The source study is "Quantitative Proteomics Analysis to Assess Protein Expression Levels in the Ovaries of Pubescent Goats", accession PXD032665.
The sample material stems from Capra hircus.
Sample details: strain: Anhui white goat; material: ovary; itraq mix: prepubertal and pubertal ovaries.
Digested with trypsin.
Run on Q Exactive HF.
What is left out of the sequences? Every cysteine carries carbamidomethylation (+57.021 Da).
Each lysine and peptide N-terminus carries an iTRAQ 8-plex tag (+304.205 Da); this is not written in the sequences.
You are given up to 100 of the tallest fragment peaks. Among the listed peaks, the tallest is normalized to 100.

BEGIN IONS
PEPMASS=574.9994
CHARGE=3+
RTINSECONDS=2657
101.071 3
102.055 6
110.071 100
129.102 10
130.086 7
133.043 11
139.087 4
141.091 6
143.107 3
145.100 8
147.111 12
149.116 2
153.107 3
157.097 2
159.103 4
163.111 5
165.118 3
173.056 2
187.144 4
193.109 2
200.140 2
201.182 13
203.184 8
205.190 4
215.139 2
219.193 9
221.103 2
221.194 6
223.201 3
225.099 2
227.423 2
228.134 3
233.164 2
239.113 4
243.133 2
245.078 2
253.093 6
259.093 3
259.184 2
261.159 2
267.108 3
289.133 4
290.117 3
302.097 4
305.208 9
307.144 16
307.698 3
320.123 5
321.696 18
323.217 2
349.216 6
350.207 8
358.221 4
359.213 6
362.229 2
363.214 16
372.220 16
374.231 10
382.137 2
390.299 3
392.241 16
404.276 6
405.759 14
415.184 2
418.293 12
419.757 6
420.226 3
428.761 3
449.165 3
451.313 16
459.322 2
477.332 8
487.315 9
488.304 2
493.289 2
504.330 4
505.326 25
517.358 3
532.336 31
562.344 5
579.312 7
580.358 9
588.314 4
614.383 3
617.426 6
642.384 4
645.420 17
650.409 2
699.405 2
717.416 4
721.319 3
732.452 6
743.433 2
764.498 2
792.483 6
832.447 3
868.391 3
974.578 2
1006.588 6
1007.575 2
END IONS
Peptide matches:
* LNLFVDHEK (99%)
Calculated monoisotopic mass: 1721.9926 Da
Explained intensity: 37%
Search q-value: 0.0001
Observed mass: 1721.976 Da
Stretches of unproven order: none
Fragment matches: immonium E = 102.055, immonium H = 110.071, intact tag = 305.208, y3-H2O^2 = 350.207, y3^2 = 359.213, a1 = 390.299, b1 = 418.293, y1 = 451.313, b2 = 532.336, y2-H2O = 562.344, y2 = 580.358, a3 = 617.426, b3 = 645.420, y3-H2O = 699.405, y3 = 717.416, a4 = 764.498, b4 = 792.483, y4 = 832.447, b6 = 1006.588